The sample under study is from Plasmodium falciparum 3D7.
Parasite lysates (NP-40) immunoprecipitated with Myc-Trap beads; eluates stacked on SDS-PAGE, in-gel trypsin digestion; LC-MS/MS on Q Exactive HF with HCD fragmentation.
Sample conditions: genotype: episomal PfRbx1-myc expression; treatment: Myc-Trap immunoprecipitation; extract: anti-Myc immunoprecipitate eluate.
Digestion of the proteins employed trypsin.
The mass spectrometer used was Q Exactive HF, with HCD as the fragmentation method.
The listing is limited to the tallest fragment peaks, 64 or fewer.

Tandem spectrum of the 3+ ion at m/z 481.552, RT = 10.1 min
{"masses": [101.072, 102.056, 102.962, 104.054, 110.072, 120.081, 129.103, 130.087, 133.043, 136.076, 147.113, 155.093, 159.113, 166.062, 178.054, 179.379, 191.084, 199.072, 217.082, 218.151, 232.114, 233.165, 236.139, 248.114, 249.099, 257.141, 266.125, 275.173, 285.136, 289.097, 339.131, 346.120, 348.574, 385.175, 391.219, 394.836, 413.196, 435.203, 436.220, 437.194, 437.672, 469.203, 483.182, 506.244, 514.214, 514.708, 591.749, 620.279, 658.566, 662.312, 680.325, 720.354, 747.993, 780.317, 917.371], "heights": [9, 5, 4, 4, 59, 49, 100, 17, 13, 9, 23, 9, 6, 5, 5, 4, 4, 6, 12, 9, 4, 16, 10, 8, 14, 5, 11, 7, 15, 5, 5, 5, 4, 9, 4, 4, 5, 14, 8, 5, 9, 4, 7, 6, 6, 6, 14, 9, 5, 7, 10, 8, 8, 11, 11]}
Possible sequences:
* LFHQHC[Carbamidomethyl]NAC[Carbamidomethyl]GAK - high
Chemical formula: C60H91N21O17S2
Calculated mass: 1441.6343 Da
Matched intensity: 69%
Bonds covered: 9 of 11
From protein: Eukaryotic translation initiation factor 2 subunit beta (PF3D7_1010600, Q8IJT9)
Order not shown by the fragments: L1-F2, H3-Q4
Fragment assignments: y(1)-H2O 129.103 | Imm-H 110.072 | Imm-F 120.081 | y(1) 147.113 | y(1)-NH3 130.087 | a(2) 233.165 | int. FH 285.136 | y(4) 435.203 | y(10) 2+ 591.749 | Imm-C(cam) 133.043 | y(8) 917.371 | y(7) 780.317 | int. HQ 266.125 | y(6) 620.279 | Imm-Q 101.072 | y(2) 218.151 | int. HC[Carbamidomethyl]NA 483.182 | y(3) 275.173 | y(9)-NH3 2+ 514.708 | y(5) 506.244 | int. FHQ 413.196 | int. AC[Carbamidomethyl]G 289.097 | int. FH-CO 257.141 | int. C[Carbamidomethyl]NA 346.120 | b(7) 2+ 469.203 | y(10) 3+ 394.836